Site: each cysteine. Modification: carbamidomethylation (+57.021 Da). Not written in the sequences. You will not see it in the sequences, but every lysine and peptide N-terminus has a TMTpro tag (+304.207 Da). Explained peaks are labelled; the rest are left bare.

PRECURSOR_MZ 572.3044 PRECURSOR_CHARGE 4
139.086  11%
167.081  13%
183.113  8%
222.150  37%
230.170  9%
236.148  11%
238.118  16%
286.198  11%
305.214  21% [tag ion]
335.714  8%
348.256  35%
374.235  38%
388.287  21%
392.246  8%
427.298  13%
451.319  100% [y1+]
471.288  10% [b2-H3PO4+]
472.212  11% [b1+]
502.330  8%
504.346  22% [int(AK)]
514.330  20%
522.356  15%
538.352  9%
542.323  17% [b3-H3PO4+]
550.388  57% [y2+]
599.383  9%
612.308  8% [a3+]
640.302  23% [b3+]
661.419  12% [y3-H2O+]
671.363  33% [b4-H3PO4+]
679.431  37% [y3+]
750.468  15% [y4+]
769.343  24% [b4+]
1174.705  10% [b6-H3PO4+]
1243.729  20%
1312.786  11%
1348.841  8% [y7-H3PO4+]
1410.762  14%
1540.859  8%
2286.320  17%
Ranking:
  S(+79.97)PAEAKS(+79.97)PAEVK (99%)
Calculated mass: 2285.1891 Da
Precursor mass error: -0.3 ppm
Explained intensity: 53%
Backbone bonds with an ion: 7 of 11
Protein: Neurofilament heavy polypeptide (Nefh, P16884)
Organism: Rattus norvegicus

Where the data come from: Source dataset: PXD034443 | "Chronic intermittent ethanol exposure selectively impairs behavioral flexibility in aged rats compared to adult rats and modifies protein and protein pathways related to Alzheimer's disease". Source species: Rattus norvegicus. Experimental condition: material: hippocampus; time: aged (70 weeks old at start); extract: phosphopeptide enrichment; tmt mix: ethanol gavage and water gavage rats; fraction: 4. The enzyme used for digestion was trypsin. Mass spectrometer used: Q Exactive HF.